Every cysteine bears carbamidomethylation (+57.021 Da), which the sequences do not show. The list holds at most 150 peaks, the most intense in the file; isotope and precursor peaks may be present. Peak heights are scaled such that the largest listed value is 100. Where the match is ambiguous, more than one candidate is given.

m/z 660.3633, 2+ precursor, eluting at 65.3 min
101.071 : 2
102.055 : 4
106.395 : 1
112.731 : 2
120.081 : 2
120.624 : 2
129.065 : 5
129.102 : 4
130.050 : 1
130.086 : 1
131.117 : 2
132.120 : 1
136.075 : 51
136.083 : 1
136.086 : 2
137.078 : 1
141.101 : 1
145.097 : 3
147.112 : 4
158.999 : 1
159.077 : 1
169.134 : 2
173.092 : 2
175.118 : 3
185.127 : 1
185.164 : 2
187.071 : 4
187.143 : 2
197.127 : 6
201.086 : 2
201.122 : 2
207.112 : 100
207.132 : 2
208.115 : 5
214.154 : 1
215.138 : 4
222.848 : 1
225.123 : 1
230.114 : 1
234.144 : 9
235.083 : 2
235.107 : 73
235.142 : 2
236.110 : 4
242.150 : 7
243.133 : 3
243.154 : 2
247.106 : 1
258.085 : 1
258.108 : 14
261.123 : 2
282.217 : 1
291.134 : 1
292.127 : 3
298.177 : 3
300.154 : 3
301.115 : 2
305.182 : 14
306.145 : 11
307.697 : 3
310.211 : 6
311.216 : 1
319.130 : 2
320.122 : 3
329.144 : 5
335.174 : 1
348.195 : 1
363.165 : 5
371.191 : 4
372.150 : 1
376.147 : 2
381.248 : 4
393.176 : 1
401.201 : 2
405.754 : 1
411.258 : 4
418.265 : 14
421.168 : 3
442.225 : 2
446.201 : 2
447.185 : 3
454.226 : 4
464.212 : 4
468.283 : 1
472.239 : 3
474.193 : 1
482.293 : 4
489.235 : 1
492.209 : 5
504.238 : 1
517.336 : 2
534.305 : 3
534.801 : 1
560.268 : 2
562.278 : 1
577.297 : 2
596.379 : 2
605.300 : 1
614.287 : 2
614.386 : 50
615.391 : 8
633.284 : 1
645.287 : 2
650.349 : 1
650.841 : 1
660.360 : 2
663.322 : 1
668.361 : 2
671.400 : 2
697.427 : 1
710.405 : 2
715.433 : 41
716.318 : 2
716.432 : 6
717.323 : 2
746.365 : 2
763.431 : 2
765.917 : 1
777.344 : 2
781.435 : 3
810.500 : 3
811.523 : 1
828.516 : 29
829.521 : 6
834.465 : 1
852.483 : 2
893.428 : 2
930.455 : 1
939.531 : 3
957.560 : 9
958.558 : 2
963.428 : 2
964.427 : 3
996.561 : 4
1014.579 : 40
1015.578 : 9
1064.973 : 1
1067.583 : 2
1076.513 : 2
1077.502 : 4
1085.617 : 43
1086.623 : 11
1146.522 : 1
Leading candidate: AYAGELTPVIASK
How sure: near certain, 99%
Modified residues: none
Calculated monoisotopic mass: 1318.7133 Da
Bond coverage: 11 of 12
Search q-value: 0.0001
From protein: BSD domain-containing protein (AXG93_4170s1080, A0A176VM29)
Position in protein: 57-69
Neutral mass: 1318.712 Da
Annotated peaks: int. AG-CO at 101.071 | imm. E at 102.055 | int. AG at 129.065 | y1-H2O at 129.102 | y1-NH3 at 130.086 | imm. Y at 136.075 | imm. Y iso1 at 137.078 | y1 at 147.112 | int. AS at 159.077 | int. PV-CO at 169.134 | int. IA at 185.127 | int. GE at 187.071 | int. LT-CO at 187.143 | int. PV at 197.127 | a2 at 207.112 | a2 iso1 at 208.115 | int. LT at 215.138 | int. EL-H2O at 225.123 | y2 at 234.144 | b2 at 235.107 | b2 iso1 at 236.110 | int. EL at 243.133 | int. AGE at 258.108 | int. YAG at 292.127 | int. TPV at 298.177 | int. GEL at 300.154 | y3 at 305.182 | b3 at 306.145 | y6(2+) at 307.697 | int. PVI at 310.211 | int. PVI iso1 at 311.216 | b4 at 363.165 | int. AGEL at 371.191 | int. PVIA at 381.248 | int. GELT at 401.201 | y8-H2O(2+) at 405.754 | int. LTPV at 411.258 | y4 at 418.265 | int. YAGE at 421.168 | a5 at 464.212 | int. PVIAS at 468.283 | b5-H2O at 474.193 | b5 at 492.209 | y5 at 517.336 | y11-H2O(2+) at 534.305 | y6-H2O at 596.379 | y6 at 614.386 | y6 iso1 at 615.391 | p(2+) at 660.360 | y7-H2O at 697.427 | y7 at 715.433 | y7 iso1 at 716.432 | y8-H2O at 810.500 | y8 at 828.516 | y8 iso1 at 829.521 | y9 at 957.560 | y9 iso1 at 958.558 | y10-H2O at 996.561 | y10 at 1014.579 | y10 iso1 at 1015.578 | y11 at 1085.617 | y11 iso1 at 1086.623
Likely interfering peptide: GGADQFIEEAER [z=2] - y1 at 175.118 | b4 at 301.115 | y4 at 504.238 | y5 at 633.284 | y6 at 746.365 | y7 at 893.428

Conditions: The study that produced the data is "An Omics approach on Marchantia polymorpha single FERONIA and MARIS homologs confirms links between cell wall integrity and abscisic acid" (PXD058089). Sample from Marchantia polymorpha. The sample: run type: fraction series; material: thallus with rhizoids; pooled conditions: Tak-1, Tak-2, Mpfer-1, Mpmri-1; extract: strong cation exchange fractionation; fraction: SCX fraction 5. Peptides were produced with trypsin as the protease. Spectra were recorded on Q Exactive Plus using HCD fragmentation.